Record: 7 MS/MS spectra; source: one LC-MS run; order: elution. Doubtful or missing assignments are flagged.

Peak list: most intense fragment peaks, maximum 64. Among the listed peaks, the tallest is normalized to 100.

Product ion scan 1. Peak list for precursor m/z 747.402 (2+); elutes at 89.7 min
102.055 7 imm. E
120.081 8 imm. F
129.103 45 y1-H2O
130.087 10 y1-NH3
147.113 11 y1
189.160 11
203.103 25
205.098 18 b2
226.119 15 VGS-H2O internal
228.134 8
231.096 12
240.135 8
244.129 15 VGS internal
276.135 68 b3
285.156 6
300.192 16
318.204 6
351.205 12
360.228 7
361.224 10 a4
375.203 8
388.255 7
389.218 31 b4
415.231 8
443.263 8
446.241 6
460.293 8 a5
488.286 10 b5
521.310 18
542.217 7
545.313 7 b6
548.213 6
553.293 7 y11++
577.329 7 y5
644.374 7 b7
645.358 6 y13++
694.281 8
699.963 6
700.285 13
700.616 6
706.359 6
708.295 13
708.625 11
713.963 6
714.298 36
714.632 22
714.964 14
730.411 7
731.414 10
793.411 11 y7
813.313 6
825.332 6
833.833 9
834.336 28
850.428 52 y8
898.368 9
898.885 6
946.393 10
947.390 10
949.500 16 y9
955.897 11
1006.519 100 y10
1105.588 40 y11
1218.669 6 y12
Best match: GFALVGVGSEASSK(cam)K
Certainty: fair

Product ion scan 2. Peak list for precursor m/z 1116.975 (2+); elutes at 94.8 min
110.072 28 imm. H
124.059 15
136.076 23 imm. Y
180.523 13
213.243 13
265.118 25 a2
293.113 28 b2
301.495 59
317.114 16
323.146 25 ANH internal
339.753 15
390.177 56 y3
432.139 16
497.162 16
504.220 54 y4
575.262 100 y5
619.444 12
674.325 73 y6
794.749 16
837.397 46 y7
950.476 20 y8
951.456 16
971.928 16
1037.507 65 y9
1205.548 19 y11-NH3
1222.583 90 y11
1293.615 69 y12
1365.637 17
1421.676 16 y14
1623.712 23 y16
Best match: YEGSGDDSGAAGQSLYVANHAY isolated at M+1
Certainty: firm
PTMs: none

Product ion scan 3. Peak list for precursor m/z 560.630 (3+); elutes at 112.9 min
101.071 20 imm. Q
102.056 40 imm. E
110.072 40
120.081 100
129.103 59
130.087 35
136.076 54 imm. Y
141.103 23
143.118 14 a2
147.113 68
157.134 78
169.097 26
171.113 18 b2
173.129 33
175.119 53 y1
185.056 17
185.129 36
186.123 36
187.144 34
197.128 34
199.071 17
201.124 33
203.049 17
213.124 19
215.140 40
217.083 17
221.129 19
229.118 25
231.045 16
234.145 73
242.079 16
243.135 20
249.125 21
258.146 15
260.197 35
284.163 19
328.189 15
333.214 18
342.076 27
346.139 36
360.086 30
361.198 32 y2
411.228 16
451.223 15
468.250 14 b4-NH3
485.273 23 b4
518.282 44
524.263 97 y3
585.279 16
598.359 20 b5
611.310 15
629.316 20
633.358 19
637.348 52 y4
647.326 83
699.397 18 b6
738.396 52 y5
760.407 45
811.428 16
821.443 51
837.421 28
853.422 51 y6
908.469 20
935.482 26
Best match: LGEK(cam)ITQDTLYWR
Certainty: tentative
Other contenders: (cam)-LGEKITQDTLYWR, speculative; LGE(cam)KITQDTLYWR, speculative
These differ only in where the modification sits.

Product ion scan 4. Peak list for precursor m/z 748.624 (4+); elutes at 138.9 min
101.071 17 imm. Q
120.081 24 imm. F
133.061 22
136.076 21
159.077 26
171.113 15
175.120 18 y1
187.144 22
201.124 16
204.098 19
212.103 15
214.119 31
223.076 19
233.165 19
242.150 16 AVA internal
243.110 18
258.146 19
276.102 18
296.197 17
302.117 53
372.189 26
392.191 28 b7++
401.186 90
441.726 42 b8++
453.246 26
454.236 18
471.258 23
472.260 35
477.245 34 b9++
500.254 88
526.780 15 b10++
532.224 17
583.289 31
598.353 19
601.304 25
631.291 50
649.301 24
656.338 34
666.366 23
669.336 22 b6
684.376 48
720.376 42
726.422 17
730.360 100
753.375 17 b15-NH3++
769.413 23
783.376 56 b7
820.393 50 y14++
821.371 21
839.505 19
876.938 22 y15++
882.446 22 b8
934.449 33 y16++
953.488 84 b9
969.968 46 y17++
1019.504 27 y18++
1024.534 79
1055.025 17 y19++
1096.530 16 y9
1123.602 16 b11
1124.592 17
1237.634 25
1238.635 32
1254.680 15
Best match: RPTAQDNVAVADIGNMQLEAQHAFTHR isolated at M+1
Certainty: good
PTMs: none

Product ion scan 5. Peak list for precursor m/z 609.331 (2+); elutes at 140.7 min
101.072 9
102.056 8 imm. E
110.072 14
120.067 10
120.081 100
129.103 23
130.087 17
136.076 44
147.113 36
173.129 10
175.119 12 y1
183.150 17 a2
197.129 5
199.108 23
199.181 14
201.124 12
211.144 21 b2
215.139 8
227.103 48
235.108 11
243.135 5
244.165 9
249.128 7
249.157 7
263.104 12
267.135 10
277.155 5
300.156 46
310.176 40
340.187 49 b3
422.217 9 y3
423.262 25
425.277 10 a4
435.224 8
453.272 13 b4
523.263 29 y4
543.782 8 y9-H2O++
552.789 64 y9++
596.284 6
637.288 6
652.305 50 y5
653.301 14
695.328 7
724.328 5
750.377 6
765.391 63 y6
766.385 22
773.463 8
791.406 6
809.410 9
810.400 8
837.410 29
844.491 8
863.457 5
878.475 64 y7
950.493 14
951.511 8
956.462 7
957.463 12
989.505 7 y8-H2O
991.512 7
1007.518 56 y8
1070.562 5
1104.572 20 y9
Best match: LPELLETGW(kyn)R
Certainty: good
PTMs: oxidation to kynurenine on W9

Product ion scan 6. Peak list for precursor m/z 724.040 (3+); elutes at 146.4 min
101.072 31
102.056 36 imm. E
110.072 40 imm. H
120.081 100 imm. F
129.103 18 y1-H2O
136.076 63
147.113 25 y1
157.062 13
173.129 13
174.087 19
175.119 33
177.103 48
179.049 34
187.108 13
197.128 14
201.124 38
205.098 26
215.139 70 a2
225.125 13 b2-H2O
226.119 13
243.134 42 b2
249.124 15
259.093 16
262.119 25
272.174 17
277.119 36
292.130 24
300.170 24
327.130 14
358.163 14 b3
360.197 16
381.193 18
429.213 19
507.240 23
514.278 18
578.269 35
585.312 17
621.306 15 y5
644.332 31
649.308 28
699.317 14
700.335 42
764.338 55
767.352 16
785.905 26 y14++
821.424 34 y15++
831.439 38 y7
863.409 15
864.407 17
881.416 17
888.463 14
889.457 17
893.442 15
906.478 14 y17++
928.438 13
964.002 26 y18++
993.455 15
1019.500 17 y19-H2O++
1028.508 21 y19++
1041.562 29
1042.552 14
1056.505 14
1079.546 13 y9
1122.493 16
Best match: IEN(deam)GIAPSHGLTFPINSC(cam)LK isolated at M+1
Certainty: good
PTMs: deamidation on N3 and carbamidomethylation on C18

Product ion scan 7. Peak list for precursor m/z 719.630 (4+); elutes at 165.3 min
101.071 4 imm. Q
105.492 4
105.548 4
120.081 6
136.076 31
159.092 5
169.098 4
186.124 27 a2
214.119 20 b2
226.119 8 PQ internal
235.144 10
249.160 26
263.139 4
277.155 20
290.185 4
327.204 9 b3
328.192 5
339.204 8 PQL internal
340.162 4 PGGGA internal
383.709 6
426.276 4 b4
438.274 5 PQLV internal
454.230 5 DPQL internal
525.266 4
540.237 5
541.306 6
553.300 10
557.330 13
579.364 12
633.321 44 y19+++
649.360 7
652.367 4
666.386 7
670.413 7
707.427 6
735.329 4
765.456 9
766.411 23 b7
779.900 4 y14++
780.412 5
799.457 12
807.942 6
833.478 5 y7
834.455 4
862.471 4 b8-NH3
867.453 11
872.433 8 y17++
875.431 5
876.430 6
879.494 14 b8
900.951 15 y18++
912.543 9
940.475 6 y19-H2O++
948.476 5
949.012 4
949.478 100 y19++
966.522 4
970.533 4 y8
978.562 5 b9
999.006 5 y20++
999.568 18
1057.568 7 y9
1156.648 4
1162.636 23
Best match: NVLVDPQLVPGGGAAEMAVSHALTEK(cam)SK
Certainty: tentative
Other contenders: NVLVDPQLVPGGGAAEMAVSHALTEKSK(cam), speculative; NVLVDPQLVPGGGAAEMAVSHALTE(cam)KSK, speculative
These differ only in where the modification sits.

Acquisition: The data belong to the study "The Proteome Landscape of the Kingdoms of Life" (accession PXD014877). Recorded for this sample: organism: Gallus gallus; fraction: high-pH fraction 7. Digestion protease: trypsin. Fragmentation by HCD; spectra measured on Q Exactive.